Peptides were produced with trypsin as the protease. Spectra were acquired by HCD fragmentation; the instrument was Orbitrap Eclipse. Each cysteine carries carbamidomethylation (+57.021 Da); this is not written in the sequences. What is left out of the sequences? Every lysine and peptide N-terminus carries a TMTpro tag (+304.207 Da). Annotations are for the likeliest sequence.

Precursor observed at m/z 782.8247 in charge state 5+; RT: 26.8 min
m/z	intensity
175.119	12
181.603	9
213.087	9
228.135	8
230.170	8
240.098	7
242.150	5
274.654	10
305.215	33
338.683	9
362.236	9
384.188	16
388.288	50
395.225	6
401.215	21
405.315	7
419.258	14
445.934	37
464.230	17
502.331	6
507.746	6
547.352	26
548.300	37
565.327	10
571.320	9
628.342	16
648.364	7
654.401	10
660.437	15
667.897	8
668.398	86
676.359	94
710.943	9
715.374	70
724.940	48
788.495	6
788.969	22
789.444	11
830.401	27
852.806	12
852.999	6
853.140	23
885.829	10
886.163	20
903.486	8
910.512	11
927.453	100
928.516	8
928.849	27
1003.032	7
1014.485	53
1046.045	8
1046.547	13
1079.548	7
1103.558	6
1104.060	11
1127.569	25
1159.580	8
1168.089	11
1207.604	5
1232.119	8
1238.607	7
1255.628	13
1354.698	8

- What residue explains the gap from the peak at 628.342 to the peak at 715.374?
  The match is serine (S): gap 87.032, residue mass 87.032.

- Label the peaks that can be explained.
  y1 +R = 175.12, y3 +PE = 401.22, y5 +GL = 571.32, y6 +G = 628.34, y7 +S = 715.37, y8 +D = 830.40, y9 +P = 927.45, y9(2+) = 464.23, y10 +S = 1014.49, y10(2+) = 507.75, y11 +I = 1127.57, y12 +Q = 1255.63, y13 +V = 1354.70, y17(2+) = 1046.05, y18(2+) +D = 1103.56, b1 +G = 362.24, b2 +G = 419.26, b3 +E = 548.30, b4 +Q = 676.36, b5 +I = 789.44, b6 +N = 903.49, b7(2+) +K = 668.40, b8(2+) +I = 724.94, b9(2+) +Q = 788.97, b10(2+) +Q = 853.00, b11(2+) +D = 910.51, b15(3+) = 852.81, b16(3+) +V = 885.83, b17(3+) +Q = 928.52, y3-NH3 = 384.19, y12-NH3 = 1238.61, a4 = 648.36, internal PD = 213.09, internal IN = 228.14, internal QI = 242.15, internal NK = 547.35, internal INK = 660.44, internal QINK = 788.50, whole tag = 305.22, b15(3+) iso1 = 853.14, b16(3+) iso1 = 886.16, y17(2+) iso1 = 1046.55, y18(2+) iso1 = 1104.06

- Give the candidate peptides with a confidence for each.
  GGEQINKIQQDSGCKVQISPDSGGLPER [99%]

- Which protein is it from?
  Far upstream element-binding protein 2 (Khsrp, Q3U0V1), residues 164 to 191.

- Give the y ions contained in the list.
  y1, y3, y5, y6, y7, y8, y9, y10, y11, y12, y13, y17 and y18.

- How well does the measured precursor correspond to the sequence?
  The calculated value is m/z 782.8240, and the resulting error is +0.9 ppm.